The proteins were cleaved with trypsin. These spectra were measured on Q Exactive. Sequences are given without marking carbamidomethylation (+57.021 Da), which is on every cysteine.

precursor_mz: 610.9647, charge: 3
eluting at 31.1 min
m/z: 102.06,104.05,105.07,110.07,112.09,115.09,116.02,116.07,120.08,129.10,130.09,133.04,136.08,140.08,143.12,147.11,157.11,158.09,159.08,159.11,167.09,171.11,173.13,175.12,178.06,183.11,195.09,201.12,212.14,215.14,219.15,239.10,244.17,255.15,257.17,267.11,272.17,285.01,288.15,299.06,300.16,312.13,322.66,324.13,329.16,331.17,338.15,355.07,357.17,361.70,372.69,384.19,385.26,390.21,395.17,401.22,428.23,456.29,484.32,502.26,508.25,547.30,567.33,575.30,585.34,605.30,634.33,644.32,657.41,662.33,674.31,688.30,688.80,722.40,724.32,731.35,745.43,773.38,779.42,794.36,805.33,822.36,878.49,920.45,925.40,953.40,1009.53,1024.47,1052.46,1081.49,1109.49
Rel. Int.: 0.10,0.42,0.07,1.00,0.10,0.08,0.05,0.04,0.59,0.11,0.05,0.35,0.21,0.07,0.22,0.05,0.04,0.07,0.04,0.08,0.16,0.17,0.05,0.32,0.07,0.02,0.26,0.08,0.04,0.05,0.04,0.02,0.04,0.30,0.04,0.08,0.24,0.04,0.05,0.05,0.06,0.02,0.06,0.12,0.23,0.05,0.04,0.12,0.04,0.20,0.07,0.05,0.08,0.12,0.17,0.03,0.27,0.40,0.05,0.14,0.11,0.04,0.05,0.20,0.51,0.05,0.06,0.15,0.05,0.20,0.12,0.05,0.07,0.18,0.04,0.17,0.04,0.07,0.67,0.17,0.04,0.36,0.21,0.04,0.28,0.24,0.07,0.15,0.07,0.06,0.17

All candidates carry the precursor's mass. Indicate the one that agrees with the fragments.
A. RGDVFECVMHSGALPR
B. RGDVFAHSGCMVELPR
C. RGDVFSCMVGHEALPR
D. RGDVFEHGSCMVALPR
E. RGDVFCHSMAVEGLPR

Select C (RGDVFSCMVGHEALPR).

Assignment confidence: very high
Assignments:
175.12,y1
272.17,y2
385.26,y3
456.29,y4
585.34,y5
722.40,y6
361.70,y6++
779.42,y7
390.21,y7++
878.49,y8
1009.53,y9
329.16,b3
428.23,b4
575.30,b5
288.15,b5++
662.33,b6
822.36,b7
953.40,b8
1052.46,b9
1109.49,b10
688.30,b12++
157.11,y1-H2O
158.09,y1-NH3
255.15,y2-NH3
567.33,y5-H2O
312.13,b3-NH3
644.32,b6-H2O
322.66,b6-H2O++
805.33,b7-NH3
547.30,a5
634.33,a6
794.36,a7
925.40,a8
1024.47,a9
1081.49,a10
167.09,internal-GH-CO
195.09,internal-GH
267.11,internal-HE
324.13,internal-GHE
338.15,internal-HEA
395.17,internal-GHEA
102.06,immonium E
104.05,immonium M
110.07,immonium H
112.09,immonium R-NH3
120.08,immonium F
133.04,immonium C(cam)
688.80,b12++ isotope